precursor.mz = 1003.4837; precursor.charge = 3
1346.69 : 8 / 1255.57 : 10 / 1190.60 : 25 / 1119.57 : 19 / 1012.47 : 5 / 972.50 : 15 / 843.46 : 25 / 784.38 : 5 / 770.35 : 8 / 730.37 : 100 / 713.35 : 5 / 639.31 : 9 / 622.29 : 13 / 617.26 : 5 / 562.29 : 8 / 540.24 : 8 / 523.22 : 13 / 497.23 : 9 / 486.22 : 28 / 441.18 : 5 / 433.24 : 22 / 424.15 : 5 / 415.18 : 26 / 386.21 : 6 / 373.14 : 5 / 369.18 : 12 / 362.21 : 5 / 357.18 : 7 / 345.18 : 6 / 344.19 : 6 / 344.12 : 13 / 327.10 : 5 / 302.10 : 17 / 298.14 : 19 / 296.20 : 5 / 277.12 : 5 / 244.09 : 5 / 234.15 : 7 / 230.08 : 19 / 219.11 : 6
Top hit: DNNPVVMLENELMYGVAFELPAEAQSK
Posterior probability: 0.99
Modified residues: none; Share of listed intensity explained: 89%; Taxon: Mus musculus; Neutral mass: 3007.429 Da
Matched peaks:
1346.69 : 8 <y13> / 1255.57 : 10 <b11> / 1190.60 : 25 <y11> / 1119.57 : 19 <y10> / 1012.47 : 5 <b9> / 972.50 : 15 <y9> / 843.46 : 25 <y8> / 784.38 : 5 <unknown> / 770.35 : 8 <b7> / 730.37 : 100 <y7> / 713.35 : 5 <y7-17> / 639.31 : 9 <b6> / 622.29 : 13 <b6-17> / 617.26 : 5 <unknown> / 562.29 : 8 <y5> / 540.24 : 8 <b5> / 523.22 : 13 <b5-17> / 497.23 : 9 <internal-PAEAQ> / 486.22 : 28 <internal-LENE> / 441.18 : 5 <b4> / 433.24 : 22 <y4> / 424.15 : 5 <b4-17> / 415.18 : 26 <unknown> / 386.21 : 6 <unknown> / 373.14 : 5 <internal-ENE> / 369.18 : 12 <internal-PAEA> / 362.21 : 5 <y3> / 357.18 : 7 <y7-17^2+> / 345.18 : 6 <y3-17> / 344.19 : 6 <y3-18> / 344.12 : 13 <b3> / 327.10 : 5 <b3-17> / 302.10 : 17 <unknown> / 298.14 : 19 <internal-PAE> / 296.20 : 5 <internal-PVV> / 277.12 : 5 <internal-FE> / 244.09 : 5 <internal-EN> / 234.15 : 7 <y2> / 230.08 : 19 <b2> / 219.11 : 6 <internal-AF>

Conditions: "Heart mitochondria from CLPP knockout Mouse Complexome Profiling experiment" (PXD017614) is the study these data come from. organism=Mus musculus. Experimental condition: material: heart mitochondria; extract: digitonin, BN-PAGE gel slices. Protein digestion was performed with trypsin. Acquisition instrument: Q Exactive. The peak lists were processed by MaxQuant, which moves fragments of known charge to their 1+ m/z.